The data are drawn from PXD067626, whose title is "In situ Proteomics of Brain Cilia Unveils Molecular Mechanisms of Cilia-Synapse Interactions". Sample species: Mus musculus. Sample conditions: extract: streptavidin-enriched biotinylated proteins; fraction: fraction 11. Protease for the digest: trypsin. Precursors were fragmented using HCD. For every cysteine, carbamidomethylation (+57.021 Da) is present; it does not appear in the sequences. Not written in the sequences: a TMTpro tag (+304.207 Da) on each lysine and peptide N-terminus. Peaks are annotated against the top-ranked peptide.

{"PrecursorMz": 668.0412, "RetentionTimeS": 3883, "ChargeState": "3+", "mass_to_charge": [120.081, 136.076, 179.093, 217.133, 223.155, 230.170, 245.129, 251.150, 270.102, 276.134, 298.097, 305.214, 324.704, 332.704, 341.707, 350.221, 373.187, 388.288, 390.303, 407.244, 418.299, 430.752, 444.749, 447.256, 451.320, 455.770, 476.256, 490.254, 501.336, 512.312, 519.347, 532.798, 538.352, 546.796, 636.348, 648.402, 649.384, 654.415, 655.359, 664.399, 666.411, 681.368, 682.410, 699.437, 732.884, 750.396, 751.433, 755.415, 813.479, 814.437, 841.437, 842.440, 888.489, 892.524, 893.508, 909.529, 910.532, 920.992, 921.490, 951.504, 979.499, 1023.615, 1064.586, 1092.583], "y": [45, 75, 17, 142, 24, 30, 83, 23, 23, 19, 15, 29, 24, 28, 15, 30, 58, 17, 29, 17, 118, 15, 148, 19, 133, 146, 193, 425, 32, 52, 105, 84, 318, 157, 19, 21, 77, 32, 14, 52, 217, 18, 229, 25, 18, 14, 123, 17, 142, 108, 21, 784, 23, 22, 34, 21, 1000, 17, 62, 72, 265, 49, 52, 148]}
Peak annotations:
y1 451.32
y2 538.35
y3 666.41
y4 813.48
y4^2+ 407.24
y5 910.53
y5^2+ 455.77
y6 1023.62
y6^2+ 512.31
b1 418.30
b2 519.35
b3 682.41
b4 842.44
b5 979.50
b5^2+ 490.25
b6 1092.58
b6^2+ 546.80
b9^2+ 732.88
y3-H2O 648.40
y3-NH3 649.38
y3-H2O^2+ 324.70
y5-H2O 892.52
y5-NH3 893.51
y5-NH3^2+ 447.26
b2-H2O 501.34
b3-H2O 664.40
a1 390.30
a3 654.42
a5 951.50
a6 1064.59
int. PF-CO 217.13
int. HL-CO 223.16
int. PF 245.13
int. HL 251.15
int. CH-CO 270.10
int. FQ 276.13
int. CH 298.10
int. PFQ 373.19
imm F 120.08
imm Y 136.08
tag ion 305.21
Match: ITYCHLPFQSK (0.99)
Monoisotopic mass: 2001.1003 Da | Intensity explained: 83% | From protein: Syntaxin-binding protein 5-like (Stxbp5l, Q5DQR4) | Observed mass: 2001.102 Da